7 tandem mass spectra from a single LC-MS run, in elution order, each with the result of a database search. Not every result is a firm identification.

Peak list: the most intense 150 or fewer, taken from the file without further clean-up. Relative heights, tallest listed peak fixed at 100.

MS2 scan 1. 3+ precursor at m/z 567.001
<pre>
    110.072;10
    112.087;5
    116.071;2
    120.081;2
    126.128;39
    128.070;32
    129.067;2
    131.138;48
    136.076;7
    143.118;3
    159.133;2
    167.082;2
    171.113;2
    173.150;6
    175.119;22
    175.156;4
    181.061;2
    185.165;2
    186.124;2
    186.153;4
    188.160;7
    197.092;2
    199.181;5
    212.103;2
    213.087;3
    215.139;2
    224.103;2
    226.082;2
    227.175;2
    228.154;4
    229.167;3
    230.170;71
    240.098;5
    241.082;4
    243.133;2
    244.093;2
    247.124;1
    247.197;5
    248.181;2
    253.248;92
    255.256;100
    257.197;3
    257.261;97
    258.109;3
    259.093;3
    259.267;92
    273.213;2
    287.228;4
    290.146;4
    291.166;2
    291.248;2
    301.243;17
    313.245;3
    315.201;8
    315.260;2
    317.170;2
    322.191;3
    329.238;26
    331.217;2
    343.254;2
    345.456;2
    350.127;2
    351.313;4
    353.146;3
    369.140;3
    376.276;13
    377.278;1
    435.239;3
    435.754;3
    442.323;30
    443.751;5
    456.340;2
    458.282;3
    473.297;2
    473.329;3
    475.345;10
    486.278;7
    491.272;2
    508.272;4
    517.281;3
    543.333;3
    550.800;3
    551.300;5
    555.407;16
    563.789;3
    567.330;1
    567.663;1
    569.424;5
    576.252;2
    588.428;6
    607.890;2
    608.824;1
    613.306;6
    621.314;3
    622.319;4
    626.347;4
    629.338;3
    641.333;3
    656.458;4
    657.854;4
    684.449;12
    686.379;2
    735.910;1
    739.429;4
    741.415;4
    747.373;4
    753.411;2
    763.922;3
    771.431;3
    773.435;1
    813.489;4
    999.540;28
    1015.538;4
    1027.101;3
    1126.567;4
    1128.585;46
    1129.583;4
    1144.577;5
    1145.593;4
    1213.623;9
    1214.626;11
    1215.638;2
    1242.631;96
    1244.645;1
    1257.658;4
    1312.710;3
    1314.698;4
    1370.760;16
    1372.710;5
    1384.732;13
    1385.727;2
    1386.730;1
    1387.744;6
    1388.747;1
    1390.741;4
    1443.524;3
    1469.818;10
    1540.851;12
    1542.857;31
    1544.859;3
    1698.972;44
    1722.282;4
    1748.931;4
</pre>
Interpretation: (+229.16)-VLLEEQEK(+229.16)D(-18.01)R
Confidence: moderate
Runners-up: (+229.16)-VLLEEQE(-18.01)K(+229.16)DR - very low
Too few site-determining ions to place the modification firmly.
Fragment annotation (first sequence):
m/z 112.087: imm. R-NH3
m/z 126.128: tag reporter
m/z 131.138: tag reporter
m/z 175.119: y1
m/z 230.170: cleaved tag
m/z 301.243: a1
m/z 315.201: y3^2+
m/z 329.238: b1
m/z 435.239: y5-NH3^2+
m/z 442.323: b2
m/z 443.751: y5^2+
m/z 508.272: y6^2+
m/z 555.407: b3
m/z 563.789: y7-H2O^2+
m/z 629.338: y8^2+
m/z 656.458: a4
m/z 684.449: b4
m/z 741.415: y4-NH3
m/z 813.489: b5
m/z 1015.538: y6
m/z 1126.567: y7-H2O
m/z 1144.577: y7
m/z 1257.658: y8
m/z 1370.760: y9
m/z 1698.972: precursor

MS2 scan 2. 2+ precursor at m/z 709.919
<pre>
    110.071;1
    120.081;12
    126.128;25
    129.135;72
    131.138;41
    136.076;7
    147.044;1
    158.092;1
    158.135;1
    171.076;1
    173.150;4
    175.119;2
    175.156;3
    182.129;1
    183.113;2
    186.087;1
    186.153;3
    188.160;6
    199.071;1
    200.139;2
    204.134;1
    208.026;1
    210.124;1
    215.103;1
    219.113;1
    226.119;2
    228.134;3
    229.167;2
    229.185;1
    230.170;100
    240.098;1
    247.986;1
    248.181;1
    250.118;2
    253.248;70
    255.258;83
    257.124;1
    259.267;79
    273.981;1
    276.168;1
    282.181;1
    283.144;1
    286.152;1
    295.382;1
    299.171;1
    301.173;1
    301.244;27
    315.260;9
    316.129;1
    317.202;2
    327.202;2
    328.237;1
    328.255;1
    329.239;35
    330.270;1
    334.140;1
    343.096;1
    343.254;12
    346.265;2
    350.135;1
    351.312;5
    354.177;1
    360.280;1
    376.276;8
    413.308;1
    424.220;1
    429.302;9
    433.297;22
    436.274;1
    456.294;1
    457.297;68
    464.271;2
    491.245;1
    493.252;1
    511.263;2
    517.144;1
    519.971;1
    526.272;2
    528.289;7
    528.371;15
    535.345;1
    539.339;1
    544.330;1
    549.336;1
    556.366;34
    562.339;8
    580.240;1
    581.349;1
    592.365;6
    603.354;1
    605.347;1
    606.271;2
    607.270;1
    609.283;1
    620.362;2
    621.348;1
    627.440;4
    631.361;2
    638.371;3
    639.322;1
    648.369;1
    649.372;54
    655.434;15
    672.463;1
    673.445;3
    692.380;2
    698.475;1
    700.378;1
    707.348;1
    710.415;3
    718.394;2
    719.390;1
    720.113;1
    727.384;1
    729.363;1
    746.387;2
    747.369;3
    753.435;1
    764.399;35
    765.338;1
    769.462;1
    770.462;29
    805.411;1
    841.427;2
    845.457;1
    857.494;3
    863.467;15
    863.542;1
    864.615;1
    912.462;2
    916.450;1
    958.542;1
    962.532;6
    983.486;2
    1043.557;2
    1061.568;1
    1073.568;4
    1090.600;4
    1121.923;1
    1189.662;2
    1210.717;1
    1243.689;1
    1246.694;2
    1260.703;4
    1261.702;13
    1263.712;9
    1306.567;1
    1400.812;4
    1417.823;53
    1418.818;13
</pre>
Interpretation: (+229.16)-VQVVN(+0.98)SEGK(+229.16)
Confidence: very high
Fragment annotation:
m/z 126.128: tag reporter
m/z 129.135: tag reporter
m/z 131.138: tag reporter
m/z 200.139: internal QV-CO
m/z 215.103: internal VN(+0.98)
m/z 228.134: internal QV
m/z 230.170: cleaved tag
m/z 301.244: a1
m/z 327.202: internal QVV
m/z 329.239: b1
m/z 376.276: y1
m/z 429.302: a2
m/z 433.297: y2
m/z 457.297: b2
m/z 528.371: a3
m/z 539.339: b3-NH3
m/z 544.330: y3-H2O
m/z 556.366: b3
m/z 562.339: y3
m/z 627.440: a4
m/z 631.361: y4-H2O
m/z 649.372: y4
m/z 655.434: b4
m/z 746.387: y5-H2O
m/z 747.369: y5-NH3
m/z 753.435: b5-NH3
m/z 764.399: y5
m/z 770.462: b5
m/z 845.457: y6-H2O
m/z 857.494: b6
m/z 863.467: y6
m/z 962.532: y7
m/z 1043.557: b8
m/z 1073.568: y8-NH3
m/z 1090.600: y8
m/z 1418.818: precursor

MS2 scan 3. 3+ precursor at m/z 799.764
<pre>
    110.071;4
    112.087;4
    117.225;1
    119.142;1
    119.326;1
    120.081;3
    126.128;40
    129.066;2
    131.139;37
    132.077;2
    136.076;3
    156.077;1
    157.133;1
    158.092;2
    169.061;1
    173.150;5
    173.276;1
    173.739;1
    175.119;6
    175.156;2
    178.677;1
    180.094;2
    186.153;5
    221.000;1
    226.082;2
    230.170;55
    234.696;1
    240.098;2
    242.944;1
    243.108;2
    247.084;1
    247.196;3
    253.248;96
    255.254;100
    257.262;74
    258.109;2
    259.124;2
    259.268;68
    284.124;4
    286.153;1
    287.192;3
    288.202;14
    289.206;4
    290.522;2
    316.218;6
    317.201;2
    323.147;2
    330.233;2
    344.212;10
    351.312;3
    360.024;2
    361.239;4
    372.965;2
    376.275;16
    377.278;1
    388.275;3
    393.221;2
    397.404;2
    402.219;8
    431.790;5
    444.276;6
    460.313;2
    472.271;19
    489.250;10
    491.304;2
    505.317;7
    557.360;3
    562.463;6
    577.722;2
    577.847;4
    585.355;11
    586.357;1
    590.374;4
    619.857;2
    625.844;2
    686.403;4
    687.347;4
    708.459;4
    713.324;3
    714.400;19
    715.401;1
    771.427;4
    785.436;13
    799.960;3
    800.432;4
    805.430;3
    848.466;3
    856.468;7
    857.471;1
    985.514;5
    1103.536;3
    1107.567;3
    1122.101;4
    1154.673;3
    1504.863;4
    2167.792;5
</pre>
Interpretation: (+229.16)-NQIEAAEQ(+0.98)EYEK(+229.16)EK(+229.16)
Confidence: moderate
Runners-up: (+229.16)-NQIEAAEQEYEK(+229.16)EK(+229.16) picked at isotope +1 - very low
The 1 Da shift has two readings: isotope or deamidation.
Fragment annotation (first sequence):
m/z 126.128: tag reporter
m/z 131.139: tag reporter
m/z 136.076: imm. Y
m/z 230.170: cleaved tag
m/z 316.218: a1
m/z 344.212: b1
m/z 376.275: y1
m/z 377.278: y1 isotope
m/z 431.790: y3^2+
m/z 444.276: a2
m/z 472.271: b2
m/z 505.317: y2
m/z 557.360: a3
m/z 577.847: y5^2+
m/z 585.355: b3
m/z 586.357: b3 isotope
m/z 686.403: a4
m/z 714.400: b4
m/z 715.401: b4 isotope
m/z 785.436: b5
m/z 856.468: b6
m/z 857.471: b6 isotope
m/z 985.514: b7
m/z 1154.673: y5

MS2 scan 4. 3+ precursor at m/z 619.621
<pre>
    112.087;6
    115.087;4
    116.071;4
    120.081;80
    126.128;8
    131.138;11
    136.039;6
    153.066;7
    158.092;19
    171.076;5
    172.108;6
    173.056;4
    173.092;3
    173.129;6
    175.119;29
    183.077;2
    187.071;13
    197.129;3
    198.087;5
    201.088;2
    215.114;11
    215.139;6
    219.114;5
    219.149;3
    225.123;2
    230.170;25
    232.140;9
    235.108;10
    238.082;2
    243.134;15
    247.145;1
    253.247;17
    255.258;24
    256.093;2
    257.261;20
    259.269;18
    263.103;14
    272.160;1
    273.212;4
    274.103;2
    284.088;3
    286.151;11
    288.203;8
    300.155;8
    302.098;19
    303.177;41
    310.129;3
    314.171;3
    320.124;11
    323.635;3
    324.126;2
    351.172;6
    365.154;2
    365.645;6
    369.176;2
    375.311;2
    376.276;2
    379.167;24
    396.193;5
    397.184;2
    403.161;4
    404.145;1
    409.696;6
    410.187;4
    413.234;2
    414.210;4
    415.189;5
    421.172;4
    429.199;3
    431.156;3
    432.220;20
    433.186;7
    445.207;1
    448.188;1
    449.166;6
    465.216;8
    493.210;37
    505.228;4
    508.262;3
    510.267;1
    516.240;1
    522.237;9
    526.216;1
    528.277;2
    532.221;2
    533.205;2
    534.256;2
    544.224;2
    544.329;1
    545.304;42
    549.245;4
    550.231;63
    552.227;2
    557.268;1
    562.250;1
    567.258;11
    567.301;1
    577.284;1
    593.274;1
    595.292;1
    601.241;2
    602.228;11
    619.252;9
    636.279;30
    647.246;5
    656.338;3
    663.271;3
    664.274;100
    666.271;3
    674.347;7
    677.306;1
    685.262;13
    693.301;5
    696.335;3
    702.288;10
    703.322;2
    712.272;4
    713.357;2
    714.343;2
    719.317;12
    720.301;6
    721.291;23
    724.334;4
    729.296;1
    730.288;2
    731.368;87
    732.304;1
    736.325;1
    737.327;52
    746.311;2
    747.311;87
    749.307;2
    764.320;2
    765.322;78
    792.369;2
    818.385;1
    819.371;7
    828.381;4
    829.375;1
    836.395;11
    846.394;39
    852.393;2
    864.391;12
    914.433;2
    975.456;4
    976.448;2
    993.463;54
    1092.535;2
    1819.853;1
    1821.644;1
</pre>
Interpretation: [+229.1629]-C[+45.9877]NGNTVFDGELEAGR
Confidence: high
Fragment annotation:
m/z 112.087: imm. R-NH3
m/z 120.081: imm. F
m/z 126.128: tag reporter
m/z 131.138: tag reporter
m/z 158.092: y1-NH3
m/z 173.056: internal DG
m/z 173.092: internal EA-CO
m/z 175.119: y1
m/z 183.077: internal EA-H2O
m/z 187.071: internal GE
m/z 201.088: internal EA
m/z 215.114: y2-NH3
m/z 215.139: internal EL-CO
m/z 219.149: internal VF-CO
m/z 225.123: internal EL-H2O
m/z 230.170: cleaved tag
m/z 232.140: y2
m/z 235.108: internal FD-CO
m/z 243.134: internal EL
m/z 247.145: internal VF
m/z 263.103: internal FD
m/z 284.088: internal DGE-H2O
m/z 286.151: y3-NH3
m/z 300.155: internal GEL
m/z 302.098: internal DGE
m/z 303.177: y3
m/z 314.171: internal LEA
m/z 320.124: internal FDG
m/z 351.172: a1
m/z 379.167: b1
m/z 414.210: y4-H2O
m/z 429.199: internal GELE
m/z 432.220: y4
m/z 449.166: internal FDGE
m/z 465.216: a2
m/z 493.210: b2
m/z 522.237: a3
m/z 528.277: y5-NH3
m/z 532.221: b3-H2O
m/z 533.205: b3-NH3
m/z 545.304: y5
m/z 550.231: b3
m/z 636.279: a4
m/z 647.246: b4-NH3
m/z 656.338: y6-H2O
m/z 664.274: b4
m/z 674.347: y6
m/z 713.357: y7-H2O
m/z 714.343: y7-NH3
m/z 731.368: y7
m/z 737.327: a5
m/z 747.311: b5-H2O
m/z 765.322: b5
m/z 828.381: y8-H2O
m/z 836.395: a6
m/z 846.394: y8
m/z 864.391: b6
m/z 975.456: y9-H2O
m/z 993.463: y9
m/z 1092.535: y10

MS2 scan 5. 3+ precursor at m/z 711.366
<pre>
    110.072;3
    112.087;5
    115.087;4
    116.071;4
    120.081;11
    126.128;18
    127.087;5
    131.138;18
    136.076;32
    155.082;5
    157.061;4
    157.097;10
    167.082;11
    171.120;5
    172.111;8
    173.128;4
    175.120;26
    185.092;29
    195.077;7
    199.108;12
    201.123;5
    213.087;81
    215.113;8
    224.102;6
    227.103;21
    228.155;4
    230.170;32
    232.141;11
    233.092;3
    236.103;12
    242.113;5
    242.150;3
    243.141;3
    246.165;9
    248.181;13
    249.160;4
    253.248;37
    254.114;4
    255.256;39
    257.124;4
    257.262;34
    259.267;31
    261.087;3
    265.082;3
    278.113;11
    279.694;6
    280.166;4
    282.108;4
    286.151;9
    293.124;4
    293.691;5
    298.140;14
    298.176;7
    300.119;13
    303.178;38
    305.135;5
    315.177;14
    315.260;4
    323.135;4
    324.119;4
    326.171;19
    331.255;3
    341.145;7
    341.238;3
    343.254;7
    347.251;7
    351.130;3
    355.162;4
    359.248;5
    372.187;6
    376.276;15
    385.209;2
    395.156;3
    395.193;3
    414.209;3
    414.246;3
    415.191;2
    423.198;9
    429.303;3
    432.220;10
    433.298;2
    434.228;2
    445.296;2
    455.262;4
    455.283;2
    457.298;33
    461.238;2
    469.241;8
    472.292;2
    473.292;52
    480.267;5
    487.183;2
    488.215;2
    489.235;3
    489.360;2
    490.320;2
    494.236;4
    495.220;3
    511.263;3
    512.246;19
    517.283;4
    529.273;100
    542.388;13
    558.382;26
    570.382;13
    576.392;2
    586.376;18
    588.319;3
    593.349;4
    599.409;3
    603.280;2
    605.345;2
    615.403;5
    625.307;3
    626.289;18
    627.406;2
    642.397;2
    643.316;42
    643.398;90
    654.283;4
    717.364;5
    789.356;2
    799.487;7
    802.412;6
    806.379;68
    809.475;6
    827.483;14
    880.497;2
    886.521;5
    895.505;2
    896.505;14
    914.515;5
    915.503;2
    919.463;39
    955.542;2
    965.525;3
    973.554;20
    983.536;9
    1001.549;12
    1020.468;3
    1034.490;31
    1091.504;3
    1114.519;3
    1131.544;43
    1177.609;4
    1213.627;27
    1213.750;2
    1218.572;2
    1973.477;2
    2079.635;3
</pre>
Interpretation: unknown

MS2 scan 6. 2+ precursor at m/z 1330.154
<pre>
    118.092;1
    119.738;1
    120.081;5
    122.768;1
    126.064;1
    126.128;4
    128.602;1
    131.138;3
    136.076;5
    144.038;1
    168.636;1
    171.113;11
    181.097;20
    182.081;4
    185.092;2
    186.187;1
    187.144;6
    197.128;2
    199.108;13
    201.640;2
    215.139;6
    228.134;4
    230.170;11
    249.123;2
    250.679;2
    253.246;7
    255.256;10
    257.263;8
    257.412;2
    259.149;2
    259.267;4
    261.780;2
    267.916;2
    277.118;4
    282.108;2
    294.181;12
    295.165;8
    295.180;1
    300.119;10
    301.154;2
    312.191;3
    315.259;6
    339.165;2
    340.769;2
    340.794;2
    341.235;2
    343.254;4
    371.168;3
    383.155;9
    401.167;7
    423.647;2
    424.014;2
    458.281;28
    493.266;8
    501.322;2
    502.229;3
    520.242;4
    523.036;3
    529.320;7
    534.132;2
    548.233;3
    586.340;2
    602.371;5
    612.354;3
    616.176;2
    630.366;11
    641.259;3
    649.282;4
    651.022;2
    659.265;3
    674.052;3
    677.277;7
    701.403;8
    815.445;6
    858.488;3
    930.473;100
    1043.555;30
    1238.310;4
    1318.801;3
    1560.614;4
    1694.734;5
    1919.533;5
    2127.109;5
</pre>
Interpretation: (+229.16)-LDATANDIPSDTFEVQGYPTLY
Confidence: very high
Fragment annotation:
m/z 120.081: imm. F
m/z 126.128: tag reporter
m/z 131.138: tag reporter
m/z 136.076: imm. Y
m/z 171.113: internal PT-CO
m/z 181.097: internal PT-H2O
m/z 182.081: y1
m/z 185.092: internal PS
m/z 187.144: internal TL-CO
m/z 197.128: internal TL-H2O
m/z 199.108: internal PT
m/z 215.139: internal TL
m/z 228.134: internal VQ
m/z 230.170: cleaved tag
m/z 249.123: internal TF
m/z 277.118: internal FE
m/z 282.108: internal PSD-H2O
m/z 294.181: internal PTL-H2O
m/z 295.165: y2
m/z 300.119: internal PSD
m/z 312.191: internal PTL
m/z 315.259: a1
m/z 343.254: b1
m/z 401.167: internal PSDT
m/z 458.281: b2
m/z 493.266: y4
m/z 501.322: a3
m/z 529.320: b3
m/z 548.233: internal PSDTF
m/z 602.371: a4
m/z 612.354: b4-H2O
m/z 630.366: b4
m/z 677.277: internal PSDTFE
m/z 701.403: b5
m/z 815.445: b6
m/z 930.473: b7
m/z 1043.555: b8

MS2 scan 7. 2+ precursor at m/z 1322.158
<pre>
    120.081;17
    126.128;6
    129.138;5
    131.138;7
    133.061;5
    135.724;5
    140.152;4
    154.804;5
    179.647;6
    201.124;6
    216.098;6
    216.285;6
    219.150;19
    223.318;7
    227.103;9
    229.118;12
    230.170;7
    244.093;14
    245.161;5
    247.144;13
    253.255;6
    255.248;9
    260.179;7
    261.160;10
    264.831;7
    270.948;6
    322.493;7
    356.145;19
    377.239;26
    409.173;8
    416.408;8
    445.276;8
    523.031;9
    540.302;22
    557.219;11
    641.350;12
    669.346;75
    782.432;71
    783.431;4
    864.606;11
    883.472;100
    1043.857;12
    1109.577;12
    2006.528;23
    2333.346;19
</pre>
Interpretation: (+229.16)-FYEITPEENSQLQDLDIFVN
Confidence: high
Fragment annotation:
m/z 120.081: imm. F
m/z 126.128: tag reporter
m/z 129.138: tag reporter
m/z 131.138: tag reporter
m/z 133.061: y1
m/z 201.124: internal DL-CO
m/z 216.098: internal SQ
m/z 219.150: internal FV-CO
m/z 227.103: internal PE
m/z 229.118: internal DL
m/z 230.170: cleaved tag
m/z 244.093: internal EN
m/z 247.144: internal FV
m/z 261.160: internal IF
m/z 356.145: internal PEE
m/z 377.239: b1
m/z 540.302: b2
m/z 557.219: internal PEENS
m/z 641.350: a3
m/z 669.346: b3
m/z 782.432: b4
m/z 783.431: b4 isotope
m/z 883.472: b5
m/z 1109.577: b7

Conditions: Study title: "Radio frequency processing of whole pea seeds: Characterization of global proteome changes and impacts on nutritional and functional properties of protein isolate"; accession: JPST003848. Species: Lathyrus oleraceus subsp. oleraceus. Recorded for this sample: material: seed protein isolate. Proteolysis was carried out with trypsin. Data acquired on Q Exactive.